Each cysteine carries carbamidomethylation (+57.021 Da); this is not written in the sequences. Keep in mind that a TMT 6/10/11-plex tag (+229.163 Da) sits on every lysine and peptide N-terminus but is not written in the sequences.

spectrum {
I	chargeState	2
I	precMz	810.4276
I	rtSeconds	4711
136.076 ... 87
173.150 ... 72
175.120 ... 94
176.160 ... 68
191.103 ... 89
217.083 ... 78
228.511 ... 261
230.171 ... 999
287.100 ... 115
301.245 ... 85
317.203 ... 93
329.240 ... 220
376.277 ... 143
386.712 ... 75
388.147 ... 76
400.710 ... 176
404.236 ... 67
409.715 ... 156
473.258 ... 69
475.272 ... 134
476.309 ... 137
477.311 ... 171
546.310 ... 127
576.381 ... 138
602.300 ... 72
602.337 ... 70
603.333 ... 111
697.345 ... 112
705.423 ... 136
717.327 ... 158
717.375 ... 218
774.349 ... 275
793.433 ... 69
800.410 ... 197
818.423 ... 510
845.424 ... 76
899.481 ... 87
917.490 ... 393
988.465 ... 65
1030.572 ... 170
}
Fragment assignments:
| m/z | ion |
|---|---|
| 191.103 | y2 |
| 317.203 | b1 |
| 404.236 | b2 |
| 475.272 | b3 |
| 546.310 | b4 |
| 603.333 | b5 |
| 717.375 | b6 |
| 818.423 | b7 |
| 917.490 | b8 |
| 1030.572 | b9 |
| 800.410 | b7-H2O |
| 899.481 | b8-H2O |
| 287.100 | GGGD internal |
| 230.171 | cleaved tag |
Assignment: SSAAGNTVIIGGGDTA
Match confidence: 99%
Modified residues: only the fixed ones
Theoretical neutral mass: 1618.8365 Da
Species: Saccharomyces cerevisiae

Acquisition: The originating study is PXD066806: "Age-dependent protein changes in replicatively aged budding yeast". Sample: Saccharomyces cerevisiae. Digestion of the proteins employed trypsin. The data come from Q Exactive.